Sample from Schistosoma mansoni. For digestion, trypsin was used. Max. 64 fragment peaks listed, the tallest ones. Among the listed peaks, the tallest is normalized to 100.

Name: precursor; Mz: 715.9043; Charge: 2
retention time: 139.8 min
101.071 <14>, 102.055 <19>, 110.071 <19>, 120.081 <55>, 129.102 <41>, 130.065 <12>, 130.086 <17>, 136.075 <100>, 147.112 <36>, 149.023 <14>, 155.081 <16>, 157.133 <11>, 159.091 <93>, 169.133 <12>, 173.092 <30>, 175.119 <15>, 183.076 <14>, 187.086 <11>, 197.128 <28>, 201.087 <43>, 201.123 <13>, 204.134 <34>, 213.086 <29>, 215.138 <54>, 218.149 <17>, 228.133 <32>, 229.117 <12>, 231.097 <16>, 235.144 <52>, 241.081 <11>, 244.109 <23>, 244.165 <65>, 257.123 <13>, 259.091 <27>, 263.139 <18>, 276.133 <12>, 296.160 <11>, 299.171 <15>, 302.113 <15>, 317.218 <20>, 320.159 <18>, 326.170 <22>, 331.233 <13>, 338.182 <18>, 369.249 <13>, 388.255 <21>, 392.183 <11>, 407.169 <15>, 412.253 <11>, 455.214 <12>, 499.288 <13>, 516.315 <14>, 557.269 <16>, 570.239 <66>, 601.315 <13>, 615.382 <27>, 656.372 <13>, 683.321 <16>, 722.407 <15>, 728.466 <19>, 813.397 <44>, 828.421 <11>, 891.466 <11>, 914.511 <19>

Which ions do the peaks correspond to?
- 147.112: y1 +K
- 204.134: y2 +G
- 317.218: y3 +L
- 388.255: y4 +A
- 516.315: y5 +Q
- 615.382: y6 +V
- 728.466: y7 +I
- 201.087: b2 +EA
- 129.102: y1-H2O
- 130.086: y1-NH3
- 499.288: y5-NH3
- 183.076: b2-H2O
- 296.160: b3-H2O
- 557.269: b5-H2O
- 102.055: a1
- 173.092: a2
- 299.171: int ALN
- 412.253: int IVQA
- 101.071: imm Q
- 120.081: imm F

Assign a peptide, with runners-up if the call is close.
* EALNFQIVQALGK: confident, 99%

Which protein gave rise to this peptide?
SPFH domain / Band 7 family protein, putative (A0A3Q0KHL1), residues 146 to 158; the same sequence is also encoded elsewhere (other genes: 1).

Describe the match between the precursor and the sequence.
Taking 715.9037 as the calculated m/z, the error equals +0.8 ppm.

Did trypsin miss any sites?
None were missed.